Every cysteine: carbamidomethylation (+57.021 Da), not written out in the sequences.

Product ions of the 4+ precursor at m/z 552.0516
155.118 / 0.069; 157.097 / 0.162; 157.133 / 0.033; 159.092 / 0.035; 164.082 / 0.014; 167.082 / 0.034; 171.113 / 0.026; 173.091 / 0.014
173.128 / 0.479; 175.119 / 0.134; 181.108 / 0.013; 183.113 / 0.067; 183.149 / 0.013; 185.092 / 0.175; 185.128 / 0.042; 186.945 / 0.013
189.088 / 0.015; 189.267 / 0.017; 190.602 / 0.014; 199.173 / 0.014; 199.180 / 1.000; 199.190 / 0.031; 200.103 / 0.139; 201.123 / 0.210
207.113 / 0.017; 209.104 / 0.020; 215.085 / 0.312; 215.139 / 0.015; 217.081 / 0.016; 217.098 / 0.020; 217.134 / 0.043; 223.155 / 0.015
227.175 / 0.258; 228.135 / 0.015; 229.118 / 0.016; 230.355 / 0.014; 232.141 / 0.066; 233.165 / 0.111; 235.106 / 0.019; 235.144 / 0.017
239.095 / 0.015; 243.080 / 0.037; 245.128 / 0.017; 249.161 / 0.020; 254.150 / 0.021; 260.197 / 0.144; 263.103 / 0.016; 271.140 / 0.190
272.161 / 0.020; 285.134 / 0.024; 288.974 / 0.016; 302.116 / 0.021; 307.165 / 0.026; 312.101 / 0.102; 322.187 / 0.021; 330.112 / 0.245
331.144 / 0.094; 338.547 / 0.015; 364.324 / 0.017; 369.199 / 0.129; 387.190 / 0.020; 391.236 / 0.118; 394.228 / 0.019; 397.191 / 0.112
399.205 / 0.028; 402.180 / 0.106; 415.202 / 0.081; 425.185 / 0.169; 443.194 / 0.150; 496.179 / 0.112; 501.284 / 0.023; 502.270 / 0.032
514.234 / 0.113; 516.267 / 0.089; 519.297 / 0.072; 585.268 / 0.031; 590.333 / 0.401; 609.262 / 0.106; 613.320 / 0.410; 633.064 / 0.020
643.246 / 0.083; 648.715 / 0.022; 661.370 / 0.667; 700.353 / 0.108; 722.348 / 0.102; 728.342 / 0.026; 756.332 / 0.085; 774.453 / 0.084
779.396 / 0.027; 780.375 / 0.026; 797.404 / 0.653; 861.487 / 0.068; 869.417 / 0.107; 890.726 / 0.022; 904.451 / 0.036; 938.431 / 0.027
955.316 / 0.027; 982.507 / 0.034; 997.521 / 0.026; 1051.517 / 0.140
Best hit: LLFDGDAHILISIPSPFHGR (confidence 99%)
Modified residues: none; Formula: C103H157N27O27; Residues whose order the peaks leave open: F3-H8, S12-I13
Peak identities: y_1 = 175.119, y_2 = 232.141, y_3 = 369.199, y_4 = 516.267, y_5 = 613.320, y_5²⁺ = 307.165, y_6 = 700.353, y_7 = 797.404, y_7²⁺ = 399.205, y_9 = 997.521, b_2 = 227.175, b_8 = 869.417, b_9 = 982.507, y_7-H2O = 779.396, y_7-NH3 = 780.375, a_2 = 199.180, internal-AHI = 322.187

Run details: Digestion enzyme: trypsin. MS/MS on Q Exactive, fragmentation by HCD.